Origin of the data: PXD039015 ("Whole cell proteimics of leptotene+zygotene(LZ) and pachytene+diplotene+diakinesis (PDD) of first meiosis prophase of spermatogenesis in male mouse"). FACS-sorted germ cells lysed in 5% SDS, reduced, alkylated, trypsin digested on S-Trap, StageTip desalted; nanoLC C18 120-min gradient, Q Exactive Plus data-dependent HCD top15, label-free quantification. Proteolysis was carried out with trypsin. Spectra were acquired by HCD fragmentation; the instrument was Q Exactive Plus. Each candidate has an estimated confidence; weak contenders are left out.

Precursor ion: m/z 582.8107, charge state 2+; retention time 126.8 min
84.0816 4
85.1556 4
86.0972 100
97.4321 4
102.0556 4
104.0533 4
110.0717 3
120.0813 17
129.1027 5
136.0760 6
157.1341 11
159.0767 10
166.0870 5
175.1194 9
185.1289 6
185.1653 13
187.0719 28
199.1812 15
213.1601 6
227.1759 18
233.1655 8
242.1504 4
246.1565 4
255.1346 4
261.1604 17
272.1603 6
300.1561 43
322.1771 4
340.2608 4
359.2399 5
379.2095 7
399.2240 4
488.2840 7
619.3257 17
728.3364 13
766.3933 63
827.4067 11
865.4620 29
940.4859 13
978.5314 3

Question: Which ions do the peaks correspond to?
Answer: 86.0972 imm(L/I), 102.0556 imm(E), 104.0533 imm(M), 120.0813 imm(F), 157.1341 int(AL-CO), 159.0767 a_2, 175.1194 y_1, 185.1289 int(AL), 185.1653 int(LV-CO), 187.0719 b_2, 213.1601 int(LV), 246.1565 y_2, 272.1603 a_3, 300.1561 b_3, 359.2399 y_3, 399.2240 b_4, 488.2840 y_4, 619.3257 y_5, 766.3933 y_6, 865.4620 y_7

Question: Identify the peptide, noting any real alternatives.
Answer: DALVFMELAR, 99%

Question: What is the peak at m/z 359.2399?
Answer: At m/z 359.2399: y_3, corresponding to the last 3 residues (LAR), charge 1+.

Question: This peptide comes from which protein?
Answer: RING finger protein 17 (Rnf17, Q99MV7), residues 666 to 675.

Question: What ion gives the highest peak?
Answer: m/z 86.0972 is identified as imm(L/I), representing the immonium ion of leucine or isoleucine.